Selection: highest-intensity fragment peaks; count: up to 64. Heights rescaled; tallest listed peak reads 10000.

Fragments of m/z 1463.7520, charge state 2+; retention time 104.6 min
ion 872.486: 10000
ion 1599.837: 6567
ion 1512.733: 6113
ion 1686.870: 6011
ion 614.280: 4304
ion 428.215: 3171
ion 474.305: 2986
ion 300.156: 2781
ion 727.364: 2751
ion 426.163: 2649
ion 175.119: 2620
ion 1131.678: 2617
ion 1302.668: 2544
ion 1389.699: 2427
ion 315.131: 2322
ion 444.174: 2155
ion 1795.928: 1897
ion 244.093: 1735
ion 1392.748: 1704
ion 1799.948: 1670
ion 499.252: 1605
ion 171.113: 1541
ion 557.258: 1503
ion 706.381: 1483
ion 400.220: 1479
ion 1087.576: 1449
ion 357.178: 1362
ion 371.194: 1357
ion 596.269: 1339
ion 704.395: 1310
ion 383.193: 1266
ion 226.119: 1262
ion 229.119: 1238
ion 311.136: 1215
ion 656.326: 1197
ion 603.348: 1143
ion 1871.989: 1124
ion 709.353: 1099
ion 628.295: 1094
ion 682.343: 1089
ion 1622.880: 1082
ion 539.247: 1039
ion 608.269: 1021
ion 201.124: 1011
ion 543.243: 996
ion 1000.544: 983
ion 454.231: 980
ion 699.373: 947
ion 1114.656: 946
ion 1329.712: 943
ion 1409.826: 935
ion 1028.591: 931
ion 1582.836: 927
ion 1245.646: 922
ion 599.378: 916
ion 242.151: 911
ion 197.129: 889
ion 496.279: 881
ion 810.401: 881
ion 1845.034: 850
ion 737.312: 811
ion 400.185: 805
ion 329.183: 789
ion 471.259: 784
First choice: AVEAGADIIDTAISPLSGGTSQPATESIVR
Chance of being right: 99%
Alternatives: none
Modified residues: none | Precursor error: -1.3 ppm | Share of listed intensity explained: 62% | Backbone bonds with an ion: 20 of 29 | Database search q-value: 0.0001 | Precursor neutral mass: 2925.489 Da
Fragment assignments:
171.11: b2
175.12: y1
201.12: IS internal
226.12: QP internal
229.12: VE internal
244.09: GAD internal
300.16: b3
315.13: AGAD internal
357.18: VEAG internal
371.19: b4
400.22: a5
428.22: b5
471.26: a6
474.31: y4
499.25: b6
596.27: b7-H2O
603.35: y5
614.28: b7
699.37: a8
704.40: y6
709.35: b8-H2O
727.36: b8
872.49: y8
1000.54: y9
1087.58: y10
1245.65: y12
1302.67: y13
1389.70: y14
1599.84: y16
1686.87: y17
1799.95: y18

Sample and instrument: Organism of origin: Fusobacterium nucleatum subsp. nucleatum ATCC 23726. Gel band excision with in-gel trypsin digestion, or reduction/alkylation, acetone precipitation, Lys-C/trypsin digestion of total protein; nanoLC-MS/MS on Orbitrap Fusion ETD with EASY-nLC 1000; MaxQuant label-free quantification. Experimental condition: strain: ATCC 23726; material: cells; genome: NZ_CP028109.1. The protein sample was treated with trypsin for digestion. Instrument: Orbitrap Fusion; fragmentation: HCD.